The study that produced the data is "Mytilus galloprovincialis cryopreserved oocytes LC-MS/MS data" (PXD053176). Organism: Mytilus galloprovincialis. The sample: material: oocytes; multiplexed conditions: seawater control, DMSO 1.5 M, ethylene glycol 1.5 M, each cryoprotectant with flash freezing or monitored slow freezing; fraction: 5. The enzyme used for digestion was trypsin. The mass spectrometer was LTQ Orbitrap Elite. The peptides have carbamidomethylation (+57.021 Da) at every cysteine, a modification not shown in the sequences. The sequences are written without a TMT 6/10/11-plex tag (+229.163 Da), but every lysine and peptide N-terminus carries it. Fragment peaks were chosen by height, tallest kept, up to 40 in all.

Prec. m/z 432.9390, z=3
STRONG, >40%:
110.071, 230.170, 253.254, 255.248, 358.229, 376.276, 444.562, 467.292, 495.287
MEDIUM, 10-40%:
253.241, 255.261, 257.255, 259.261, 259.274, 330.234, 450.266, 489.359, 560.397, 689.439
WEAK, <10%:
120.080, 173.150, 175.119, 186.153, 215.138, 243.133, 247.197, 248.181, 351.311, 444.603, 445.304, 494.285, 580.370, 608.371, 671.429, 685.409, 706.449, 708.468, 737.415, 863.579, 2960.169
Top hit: QHIEALK
Confidence: secure
Mods: only the fixed ones
Elemental formula: C53[13C]8H103N13[15N]2O15
Monoisotopic mass: 1295.7967 Da
Error: -1.2 ppm
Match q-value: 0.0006
Neutral mass: 1295.795 Da
Residues whose order the peaks leave open: none
Peak identities: imm. H (110.071); int(IE-CO) (215.138); intact tag (230.170); int(IE) (243.133); a1 (330.234); b1 (358.229); y1 (376.276); a2 (467.292); y2 (489.359); b2 (495.287); y3 (560.397); a3 (580.370); b3 (608.371); y4-H2O (671.429); y4 (689.439); b4 (737.415)